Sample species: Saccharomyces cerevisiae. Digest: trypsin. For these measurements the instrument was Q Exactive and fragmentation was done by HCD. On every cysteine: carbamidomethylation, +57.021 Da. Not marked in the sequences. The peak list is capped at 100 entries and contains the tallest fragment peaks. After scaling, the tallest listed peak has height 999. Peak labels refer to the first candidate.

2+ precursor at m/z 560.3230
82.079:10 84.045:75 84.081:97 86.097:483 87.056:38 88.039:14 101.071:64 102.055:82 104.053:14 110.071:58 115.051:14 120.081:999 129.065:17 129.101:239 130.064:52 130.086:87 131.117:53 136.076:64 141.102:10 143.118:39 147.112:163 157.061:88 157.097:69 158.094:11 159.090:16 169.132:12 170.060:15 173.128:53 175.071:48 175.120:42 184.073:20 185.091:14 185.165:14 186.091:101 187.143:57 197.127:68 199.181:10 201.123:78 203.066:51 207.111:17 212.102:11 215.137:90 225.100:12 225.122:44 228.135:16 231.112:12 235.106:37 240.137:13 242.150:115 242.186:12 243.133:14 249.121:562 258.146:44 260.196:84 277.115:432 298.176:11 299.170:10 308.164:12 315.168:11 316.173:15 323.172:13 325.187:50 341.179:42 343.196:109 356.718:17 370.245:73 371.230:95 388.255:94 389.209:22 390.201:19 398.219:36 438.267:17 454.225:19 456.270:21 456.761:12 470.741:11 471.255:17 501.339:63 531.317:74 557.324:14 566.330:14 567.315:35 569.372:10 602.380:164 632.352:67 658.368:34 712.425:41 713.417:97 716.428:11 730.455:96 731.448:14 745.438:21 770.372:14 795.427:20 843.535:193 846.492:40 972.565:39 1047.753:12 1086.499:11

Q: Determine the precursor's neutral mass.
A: With 1.00728 as the proton mass, (m/z − 1.00728) × 2 = 1118.631 Da.

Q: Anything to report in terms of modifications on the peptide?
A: None to report.

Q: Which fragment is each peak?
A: 147.112 [y1 +K] | 260.196 [y2 +I] | 388.255 [y3 +Q] | 501.339 [y4 +I] | 602.380 [y5 +T] | 730.455 [y6 +Q] | 843.535 [y7 +L] | 972.565 [y8 +E] | 277.115 [b2 +FE] | 390.201 [b3 +L] | 129.101 [y1-H2O] | 130.086 [y1-NH3] | 242.186 [y2-H2O] | 370.245 [y3-H2O] | 371.230 [y3-NH3] | 712.425 [y6-H2O] | 713.417 [y6-NH3] | 356.718 [y6-H2O(2+)] | 249.121 [a2] | 187.143 [int. TI-CO] | 197.127 [int. TI-H2O] | 215.137 [int. TI] | 225.122 [int. EL-H2O] | 242.150 [int. LQ] | 243.133 [int. EL] | 325.187 [int. LQT-H2O] | 343.196 [int. LQT] | 471.255 [int. QTIQ] | 84.045 [imm. E-H2O] | 84.081 [imm. K-NH3] | 86.097 [imm. L/I] | 101.071 [imm. Q] | 102.055 [imm. E] | 120.081 [imm. F]

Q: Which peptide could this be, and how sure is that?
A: FELQTIQIK (firm)

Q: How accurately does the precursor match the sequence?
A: Taking 560.3241 as the calculated m/z, the error equals -1.9 ppm.

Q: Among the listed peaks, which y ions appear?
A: y1, y2, y3, y4, y5, y6, y7 and y8.